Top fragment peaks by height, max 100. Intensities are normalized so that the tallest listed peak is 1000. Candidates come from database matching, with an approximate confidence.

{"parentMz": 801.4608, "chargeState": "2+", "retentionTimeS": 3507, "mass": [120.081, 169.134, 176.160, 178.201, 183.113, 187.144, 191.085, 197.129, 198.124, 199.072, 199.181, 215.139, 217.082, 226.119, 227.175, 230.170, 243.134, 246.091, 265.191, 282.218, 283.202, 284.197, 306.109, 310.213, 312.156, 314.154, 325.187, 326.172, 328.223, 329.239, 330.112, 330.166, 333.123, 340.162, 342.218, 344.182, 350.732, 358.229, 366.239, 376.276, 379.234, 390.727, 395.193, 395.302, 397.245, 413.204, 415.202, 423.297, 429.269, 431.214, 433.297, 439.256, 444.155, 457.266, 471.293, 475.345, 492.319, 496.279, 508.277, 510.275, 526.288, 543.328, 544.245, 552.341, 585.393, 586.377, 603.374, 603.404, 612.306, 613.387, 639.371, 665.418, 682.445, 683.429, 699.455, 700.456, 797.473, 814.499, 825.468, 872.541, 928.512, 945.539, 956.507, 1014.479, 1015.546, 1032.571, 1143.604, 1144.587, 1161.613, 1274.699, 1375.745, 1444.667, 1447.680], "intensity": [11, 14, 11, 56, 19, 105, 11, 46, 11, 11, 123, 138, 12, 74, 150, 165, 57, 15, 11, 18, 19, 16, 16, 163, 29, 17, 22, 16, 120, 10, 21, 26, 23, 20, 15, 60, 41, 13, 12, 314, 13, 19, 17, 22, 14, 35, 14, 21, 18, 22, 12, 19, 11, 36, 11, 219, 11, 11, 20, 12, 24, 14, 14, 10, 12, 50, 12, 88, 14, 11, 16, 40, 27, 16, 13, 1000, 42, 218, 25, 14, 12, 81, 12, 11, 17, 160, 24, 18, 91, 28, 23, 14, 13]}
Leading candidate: ILTLESMNPQVK(+229.16) [very strong, 99%]
Monoisotopic mass: 1600.9061 Da; Error: +0.6 ppm; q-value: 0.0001; Residues whose order the peaks leave open: none
Peak annotations: 376.276 y1 | 475.345 y2 | 603.404 y3 | 700.456 y4 | 814.499 y5 | 945.539 y6 | 1032.571 y7 | 1161.613 y8 | 1274.699 y9 | 1375.745 y10 | 227.175 b2 | 328.223 b3 | 585.393 y3-H2O | 586.377 y3-NH3 | 682.445 y4-H2O | 683.429 y4-NH3 | 797.473 y5-NH3 | 928.512 y6-NH3 | 1015.546 y7-NH3 | 508.277 y7-NH3(2+) | 1143.604 y8-H2O | 1144.587 y8-NH3 | 310.213 b3-H2O | 423.297 b4-H2O | 552.341 b5-H2O | 639.371 b6-H2O | 199.181 a2 | 187.144 internal LT-CO | 197.129 internal LT-H2O | 198.124 internal PQ-CO | 199.072 internal ES-H2O | 215.139 internal LT | 217.082 internal ES | 226.119 internal PQ | 243.134 internal LE | 246.091 internal MN | 312.156 internal LES-H2O | 325.187 internal PQV | 326.172 internal TLE-H2O | 330.166 internal LES | 333.123 internal SMN | 340.162 internal NPQ | 344.182 internal TLE | 431.214 internal TLES | 457.266 internal LTLE | 230.170 tag ion

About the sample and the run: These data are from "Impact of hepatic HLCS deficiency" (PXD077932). The sample derives from Mus musculus. Recorded for this sample: run type: fraction series; material: liver; genotype: Hlcs floxed; time: 24 h fasted; tmt mix: eGFP-injected control and iCre-injected Hlcs liver knockout; fraction: 5. Digestion of the proteins employed trypsin. Instrument used: Orbitrap Fusion Lumos. Fragmentation used: HCD.